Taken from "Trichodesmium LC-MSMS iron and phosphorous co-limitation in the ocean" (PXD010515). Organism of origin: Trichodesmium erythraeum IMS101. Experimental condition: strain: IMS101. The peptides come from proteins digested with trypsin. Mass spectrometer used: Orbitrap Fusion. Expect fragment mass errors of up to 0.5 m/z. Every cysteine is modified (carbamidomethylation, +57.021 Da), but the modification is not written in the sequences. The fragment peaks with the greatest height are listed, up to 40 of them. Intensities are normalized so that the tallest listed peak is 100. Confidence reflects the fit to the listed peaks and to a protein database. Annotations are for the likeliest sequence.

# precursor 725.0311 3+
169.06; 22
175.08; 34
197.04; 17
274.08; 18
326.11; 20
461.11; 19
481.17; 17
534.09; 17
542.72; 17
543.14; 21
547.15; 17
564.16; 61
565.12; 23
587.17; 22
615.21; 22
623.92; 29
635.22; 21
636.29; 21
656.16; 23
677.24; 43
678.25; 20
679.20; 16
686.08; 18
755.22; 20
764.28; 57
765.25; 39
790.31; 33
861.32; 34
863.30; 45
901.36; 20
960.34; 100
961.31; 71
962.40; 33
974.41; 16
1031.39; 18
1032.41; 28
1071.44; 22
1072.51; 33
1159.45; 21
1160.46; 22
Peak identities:
ion	m/z
y1+ +R	175.08
y5+	635.22
y6+ +E	764.28
y7+ +V	863.30
y8+ +P	960.34
y8++	481.17
y9+ +A	1031.39
y10+ +Q	1159.45
b9+	901.36
b6-H2O+	543.14
b8-H2O+	755.22
b7-H2O+ or b13++	656.16
y8+ 13C	961.31
Rank 1: SATGDELVQLQAPVEMSLER (prob. 90%)
Molecular formula: C91H153N25O34S | Mass error: -0.8 ppm | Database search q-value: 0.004 | Source protein: Large ribosomal subunit assembly factor BipA (bipA, Q10WE5) | Residues: 547-566 | Organism: Trichodesmium erythraeum | Residues whose order the peaks leave open: S1-Q9, M16-E19